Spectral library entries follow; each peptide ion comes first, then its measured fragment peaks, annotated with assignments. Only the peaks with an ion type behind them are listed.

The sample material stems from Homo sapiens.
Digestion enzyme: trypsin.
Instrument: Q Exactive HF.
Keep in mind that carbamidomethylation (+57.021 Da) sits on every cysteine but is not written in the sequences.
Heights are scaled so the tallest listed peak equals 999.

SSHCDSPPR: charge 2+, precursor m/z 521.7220
110.0716	999	immonium H
175.1189	245	y(1)
312.1289	152	b(3)
369.2195	130	y(3)
434.6890	604	y(7)^2
456.2560	855	y(4)
571.2878	277	y(5)
731.3114	956	y(6)
Match confidence: 99%

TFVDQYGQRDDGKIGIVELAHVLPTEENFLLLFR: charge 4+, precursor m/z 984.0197
110.0714	874	immonium H
120.0810	107	immonium F
175.1192	74	y(1)
221.1283	864	a(2)
237.1348	48	internal HV
249.1232	603	b(2)
322.1851	62	y(2)
348.1904	75	b(3)
435.2709	67	y(3)
463.2168	53	b(4)
548.3560	113	y(4)
661.4407	97	y(5)
689.8703	173	y(11)^2
746.4081	50	y(12)^2
781.7278	333	b(21)^3
803.3894	43	b(14)-H2O^2
803.8891	48	b(14)-NH3^2
812.3877	147	b(14)^2
814.7450	93	b(22)^3
922.5383	100	y(7)
1011.4972	79	b(18)^2
1051.5931	92	y(8)
1094.5382	55	b(20)-H2O^2
1103.5665	230	b(20)^2
1172.1008	87	b(21)^2
1180.6279	74	y(9)
1195.9502	55	y(31)^3
1210.5513	48	b(10)
1212.1813	49	y(21)^2
1221.6090	55	b(22)^2
1228.9993	36	y(32)^3
1278.1538	60	b(23)^2
1278.6646	128	b(23)^2 M+1
1281.6674	74	y(10)
1325.5835	114	b(11)
1360.7374	46	y(11)-H2O
1378.7341	999	y(11)
1491.8215	333	y(12)
1590.8790	106	y(13)
Match confidence: 99%

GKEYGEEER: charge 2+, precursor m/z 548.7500
175.1197	211	y(1)
186.1241	706	b(2)
315.1669	229	b(3)
619.2668	363	y(5)
782.3271	980	y(6)
911.3655	999	y(7)
Match confidence: 99%

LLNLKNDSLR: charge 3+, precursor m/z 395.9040
175.1185	449	y(1)
199.1798	441	a(2)
227.1732	99	b(2)
366.7024	133	y(6)^2
375.2343	397	y(3)
440.7531	113	b(8)-H2O^2
480.2667	128	y(8)^2
536.8126	114	y(9)^2
604.3070	999	y(5)
732.4008	746	y(6)
Match confidence: 99%

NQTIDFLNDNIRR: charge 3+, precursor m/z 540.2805
120.0809	967	immonium F
175.1195	999	y(1)
215.1385	345	internal TI
279.6779	260	y(4)^2
450.7497	303	y(7)^2
524.2874	616	y(8)^2
581.8006	470	y(9)^2
638.3315	373	y(10)^2
688.8687	328	y(11)^2
Match confidence: 99%